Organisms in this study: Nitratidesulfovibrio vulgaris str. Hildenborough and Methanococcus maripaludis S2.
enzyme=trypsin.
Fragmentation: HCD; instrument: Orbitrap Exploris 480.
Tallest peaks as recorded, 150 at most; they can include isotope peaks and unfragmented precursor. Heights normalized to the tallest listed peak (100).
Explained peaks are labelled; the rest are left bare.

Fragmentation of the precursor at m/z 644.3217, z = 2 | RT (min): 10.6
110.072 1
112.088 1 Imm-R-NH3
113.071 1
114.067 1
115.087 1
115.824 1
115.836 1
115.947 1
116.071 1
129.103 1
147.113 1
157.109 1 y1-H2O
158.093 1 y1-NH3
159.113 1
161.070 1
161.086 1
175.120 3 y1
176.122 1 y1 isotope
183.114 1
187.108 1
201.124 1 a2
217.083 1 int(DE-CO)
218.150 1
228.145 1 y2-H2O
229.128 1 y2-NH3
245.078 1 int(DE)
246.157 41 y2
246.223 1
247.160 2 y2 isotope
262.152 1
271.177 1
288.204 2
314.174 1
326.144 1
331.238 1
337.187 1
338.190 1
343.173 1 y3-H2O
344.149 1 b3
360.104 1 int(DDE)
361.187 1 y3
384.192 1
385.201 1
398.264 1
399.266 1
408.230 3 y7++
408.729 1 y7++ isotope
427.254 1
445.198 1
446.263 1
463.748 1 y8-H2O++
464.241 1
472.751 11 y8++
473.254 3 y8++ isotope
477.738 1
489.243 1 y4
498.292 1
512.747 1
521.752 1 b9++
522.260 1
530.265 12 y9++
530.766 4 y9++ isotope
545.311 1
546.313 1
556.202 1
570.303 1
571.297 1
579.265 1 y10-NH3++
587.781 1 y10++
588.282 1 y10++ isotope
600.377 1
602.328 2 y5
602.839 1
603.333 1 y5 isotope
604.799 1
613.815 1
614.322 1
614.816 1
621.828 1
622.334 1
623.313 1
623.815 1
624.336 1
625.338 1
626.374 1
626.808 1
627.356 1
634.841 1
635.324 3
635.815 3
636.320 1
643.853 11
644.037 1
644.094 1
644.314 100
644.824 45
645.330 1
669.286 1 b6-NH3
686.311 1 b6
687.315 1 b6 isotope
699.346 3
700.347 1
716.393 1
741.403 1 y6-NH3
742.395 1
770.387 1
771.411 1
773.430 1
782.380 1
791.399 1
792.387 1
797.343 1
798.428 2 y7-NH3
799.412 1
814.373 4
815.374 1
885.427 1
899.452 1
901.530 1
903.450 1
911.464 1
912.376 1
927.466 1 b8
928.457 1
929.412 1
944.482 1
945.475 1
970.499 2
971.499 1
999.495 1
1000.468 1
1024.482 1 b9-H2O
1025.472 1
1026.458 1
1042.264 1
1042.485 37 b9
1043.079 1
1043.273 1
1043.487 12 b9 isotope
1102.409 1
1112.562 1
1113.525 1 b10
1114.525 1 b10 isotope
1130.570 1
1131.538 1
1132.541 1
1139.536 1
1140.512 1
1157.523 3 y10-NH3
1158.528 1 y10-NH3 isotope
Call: IDDEGRIQDAR
Estimated probability: 0.99
Other contenders: none
Formula: C51H86N18O21
Calculated monoisotopic mass: 1286.6215 Da
Explained intensity: 43%
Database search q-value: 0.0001
Source protein: Nitrogen fixation protein NifU (DVU_0665, Q72EB3)
Residues: 45-55
Precursor neutral mass: 1286.629 Da
Order not fixed by the main ion series: G5-R6